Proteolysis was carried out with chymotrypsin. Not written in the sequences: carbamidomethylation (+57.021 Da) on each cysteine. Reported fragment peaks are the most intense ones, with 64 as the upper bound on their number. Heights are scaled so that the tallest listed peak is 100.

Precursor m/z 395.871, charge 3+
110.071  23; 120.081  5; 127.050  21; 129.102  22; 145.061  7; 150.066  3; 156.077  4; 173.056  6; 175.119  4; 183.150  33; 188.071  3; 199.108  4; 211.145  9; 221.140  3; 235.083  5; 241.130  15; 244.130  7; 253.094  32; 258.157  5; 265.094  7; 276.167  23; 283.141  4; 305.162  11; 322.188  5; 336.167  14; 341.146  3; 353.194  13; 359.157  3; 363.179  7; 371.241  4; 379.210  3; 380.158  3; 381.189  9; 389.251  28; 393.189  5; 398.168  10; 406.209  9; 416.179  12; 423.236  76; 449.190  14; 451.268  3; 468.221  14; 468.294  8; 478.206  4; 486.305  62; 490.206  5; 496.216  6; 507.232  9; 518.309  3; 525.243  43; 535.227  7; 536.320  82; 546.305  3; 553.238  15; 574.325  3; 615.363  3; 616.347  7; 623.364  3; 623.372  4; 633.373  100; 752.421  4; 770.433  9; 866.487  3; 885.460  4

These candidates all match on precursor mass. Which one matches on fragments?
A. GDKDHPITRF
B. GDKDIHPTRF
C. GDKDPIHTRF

Option A.

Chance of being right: 0.99
Fragment annotation: [(110.071, "immonium H"), (120.081, "immonium F"), (145.061, "a2"), (173.056, "b2"), (183.150, "PI-CO internal"), (211.145, "PI internal"), (244.130, "DK internal"), (253.094, "DH internal"), (258.157, "TR internal"), (283.141, "b3-H2O"), (305.162, "y2-NH3"), (322.188, "y2"), (359.157, "DKD internal"), (371.241, "ITR internal"), (381.189, "KDH internal"), (398.168, "b4-H2O"), (406.209, "y3-NH3"), (416.179, "b4"), (423.236, "y3"), (468.294, "PITR internal"), (496.216, "DKDH internal"), (518.309, "y4-H2O"), (525.243, "a5"), (535.227, "b5-H2O"), (536.320, "y4"), (553.238, "b5"), (615.363, "y5-H2O"), (616.347, "y5-NH3"), (633.373, "y5"), (752.421, "y6-H2O"), (770.433, "y6"), (885.460, "y7")]